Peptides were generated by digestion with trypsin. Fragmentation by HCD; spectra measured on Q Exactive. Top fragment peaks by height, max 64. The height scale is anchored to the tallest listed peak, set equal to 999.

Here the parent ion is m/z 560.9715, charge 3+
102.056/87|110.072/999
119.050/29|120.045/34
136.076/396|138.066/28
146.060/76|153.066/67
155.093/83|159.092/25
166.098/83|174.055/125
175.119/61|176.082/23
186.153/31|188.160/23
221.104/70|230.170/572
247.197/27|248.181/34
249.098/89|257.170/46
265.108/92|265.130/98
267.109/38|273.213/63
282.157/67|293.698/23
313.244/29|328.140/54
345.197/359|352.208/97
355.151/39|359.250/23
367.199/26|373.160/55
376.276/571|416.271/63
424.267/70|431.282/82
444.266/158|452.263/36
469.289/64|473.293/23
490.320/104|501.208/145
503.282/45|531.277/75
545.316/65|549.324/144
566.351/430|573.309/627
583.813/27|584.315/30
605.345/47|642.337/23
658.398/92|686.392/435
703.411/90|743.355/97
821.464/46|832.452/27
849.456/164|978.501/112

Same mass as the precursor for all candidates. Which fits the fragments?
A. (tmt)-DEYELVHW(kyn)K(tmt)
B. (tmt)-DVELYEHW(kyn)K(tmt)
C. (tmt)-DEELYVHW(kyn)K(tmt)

The answer is B.

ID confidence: 0.90
Matched peaks:
H immonium	110.072
b_3	573.309
whole tag	230.170
y_1	376.276
b_4	686.392
y_2	566.351
Y immonium	136.076
b_1	345.197
b_5	849.456
b_2	444.266
y_2-NH3	549.324
b_6	978.501
y_3++	352.208
a_4	658.398
y_3	703.411
internal EH-H2O	249.098
E immonium	102.056
a_3	545.316
a_2	416.271
internal HW(kyn)	328.140
a_5	821.464
internal EH	267.109
y_4	832.452
W immonium	159.092
y_1-NH3	359.250